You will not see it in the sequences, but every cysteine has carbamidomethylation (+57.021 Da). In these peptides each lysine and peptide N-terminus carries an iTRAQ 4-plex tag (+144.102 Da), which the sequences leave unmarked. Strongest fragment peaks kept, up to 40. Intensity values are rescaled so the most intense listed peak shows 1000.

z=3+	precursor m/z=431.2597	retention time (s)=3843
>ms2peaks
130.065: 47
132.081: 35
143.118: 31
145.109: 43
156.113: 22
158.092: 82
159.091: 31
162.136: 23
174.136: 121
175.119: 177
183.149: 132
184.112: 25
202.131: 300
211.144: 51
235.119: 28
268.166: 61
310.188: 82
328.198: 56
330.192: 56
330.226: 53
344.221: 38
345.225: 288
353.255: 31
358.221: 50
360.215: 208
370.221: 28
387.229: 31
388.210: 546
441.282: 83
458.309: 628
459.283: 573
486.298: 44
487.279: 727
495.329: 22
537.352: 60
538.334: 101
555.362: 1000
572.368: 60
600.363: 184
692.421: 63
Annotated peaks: 175.119 [y1 +R], 345.225 [y3 +GL], 458.309 [y4 +L], 555.362 [y5 +P], 692.421 [y6 +H], 202.131 [b1 +G], 388.210 [b2 +W], 487.279 [b3 +V], 600.363 [b4 +I], 158.092 [y1-NH3], 328.198 [y3-NH3], 441.282 [y4-NH3], 538.334 [y5-NH3], 174.136 [a1], 360.215 [a2], 459.283 [a3], 572.368 [a4], 183.149 [int. PL-CO], 211.144 [int. PL], 235.119 [int. HP], 268.166 [int. PLG], 159.091 [W immonium], 145.109 [whole tag]
Best match: GWVIHPLGLR [0.99]
Modified residues: only the fixed ones | Error: -8.5 ppm | Matched intensity: 89% | Cleavages seen: 8 of 9 | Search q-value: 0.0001 | Source protein: Band 3 anion transport protein (SLC4A1, P02730) | Protein positions: 647-656 | Species: Homo sapiens | Observed mass: 1290.757 Da | Residues the ladder does not order: G8-L9

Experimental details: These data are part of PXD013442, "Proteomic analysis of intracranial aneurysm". Sample organism: Homo sapiens. Experimental condition: material: brain vessel tissue; groups in itraq mix: control and three intracranial aneurysm subgroups (pooled). The proteins had been digested by trypsin. Fragmentation: HCD; instrument: LTQ Orbitrap.